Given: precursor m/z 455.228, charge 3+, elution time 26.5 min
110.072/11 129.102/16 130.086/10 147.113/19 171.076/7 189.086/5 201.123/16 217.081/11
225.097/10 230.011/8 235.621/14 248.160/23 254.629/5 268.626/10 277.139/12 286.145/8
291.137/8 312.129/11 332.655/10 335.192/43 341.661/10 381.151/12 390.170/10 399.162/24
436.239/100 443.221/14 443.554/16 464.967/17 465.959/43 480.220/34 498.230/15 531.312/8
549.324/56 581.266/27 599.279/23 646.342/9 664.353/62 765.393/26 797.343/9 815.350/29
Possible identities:
1. SSHSVTTDLTSTK	99%
Mods: none | Backbone bonds with an ion: 10 of 12 | Taxon: Homo sapiens | Precursor neutral mass: 1362.662 Da | Residues the ladder does not order: S1-H3
Ions assigned: 110.072 (immonium H) | 129.102 (y1-H2O) | 130.086 (y1-NH3) | 147.113 (y1) | 171.076 (internal TS-H2O) | 189.086 (internal TS) | 201.123 (internal VT) | 217.081 (internal TD) | 225.097 (internal SH) | 248.160 (y2) | 291.137 (b6-H2O 2+) | 312.129 (b3) | 335.192 (y3) | 341.661 (b7-H2O 2+) | 381.151 (b4-H2O) | 399.162 (b4) | 436.239 (y4) | 480.220 (b5-H2O) | 498.230 (b5) | 531.312 (y5-H2O) | 549.324 (y5) | 581.266 (b6-H2O) | 599.279 (b6) | 646.342 (y6-H2O) | 664.353 (y6) | 765.393 (y7) | 797.343 (b8-H2O) | 815.350 (b8)

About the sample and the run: Organism(s): Homo sapiens. Digestion protease: trypsin. The method of fragmentation was HCD.